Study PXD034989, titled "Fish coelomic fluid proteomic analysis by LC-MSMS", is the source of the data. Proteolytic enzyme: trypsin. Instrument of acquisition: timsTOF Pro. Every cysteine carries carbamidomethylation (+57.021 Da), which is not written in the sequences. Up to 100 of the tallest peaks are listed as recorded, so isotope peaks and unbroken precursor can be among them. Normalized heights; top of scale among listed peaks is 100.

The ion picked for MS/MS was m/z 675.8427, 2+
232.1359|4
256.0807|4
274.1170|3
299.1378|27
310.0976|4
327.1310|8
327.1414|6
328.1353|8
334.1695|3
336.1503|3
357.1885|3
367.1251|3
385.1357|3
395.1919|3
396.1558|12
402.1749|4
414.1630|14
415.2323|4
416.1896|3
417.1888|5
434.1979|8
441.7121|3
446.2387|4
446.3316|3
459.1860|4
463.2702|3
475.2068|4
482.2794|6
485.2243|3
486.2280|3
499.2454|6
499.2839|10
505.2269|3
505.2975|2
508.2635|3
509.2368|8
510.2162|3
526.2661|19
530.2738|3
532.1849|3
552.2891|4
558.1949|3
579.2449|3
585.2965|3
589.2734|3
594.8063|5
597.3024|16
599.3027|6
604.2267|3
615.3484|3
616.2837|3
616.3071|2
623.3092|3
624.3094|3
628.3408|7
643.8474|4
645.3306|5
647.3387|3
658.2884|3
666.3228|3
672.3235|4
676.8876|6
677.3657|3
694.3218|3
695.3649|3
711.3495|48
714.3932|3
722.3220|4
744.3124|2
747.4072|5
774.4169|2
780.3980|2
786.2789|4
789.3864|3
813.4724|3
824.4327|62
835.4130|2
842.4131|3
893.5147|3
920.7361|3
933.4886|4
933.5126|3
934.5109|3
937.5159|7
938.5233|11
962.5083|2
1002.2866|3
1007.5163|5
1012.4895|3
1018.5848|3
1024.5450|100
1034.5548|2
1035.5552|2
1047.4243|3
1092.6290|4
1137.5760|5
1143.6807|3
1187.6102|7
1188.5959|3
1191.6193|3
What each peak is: 526.2661 (y4); 597.3024 (y5 +A); 711.3495 (y6 +N); 824.4327 (y7 +I); 937.5159 (y8 +I); 1024.5450 (y9 +S); 1187.6102 (y10 +Y); 327.1310 (b2 +YY); 414.1630 (b3 +S); 508.2635 (y4-H2O); 694.3218 (y6-NH3); 1007.5163 (y9-NH3); 585.2965 (y10-H2O²⁺); 396.1558 (b3-H2O); 509.2368 (b4-H2O); 299.1378 (a2); 446.2387 (internal-INAF)
ID: YYSIINAFTMK
Confidence in the match: 99%
Modified residues: none
Formula: C64H95N13O17S
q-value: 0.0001
Source protein: Vitellogenin 3, phosvitinless (vtg3, A0A6P6KWK8)
Protein positions: 805-815
Residues whose order the peaks leave open: F8-K11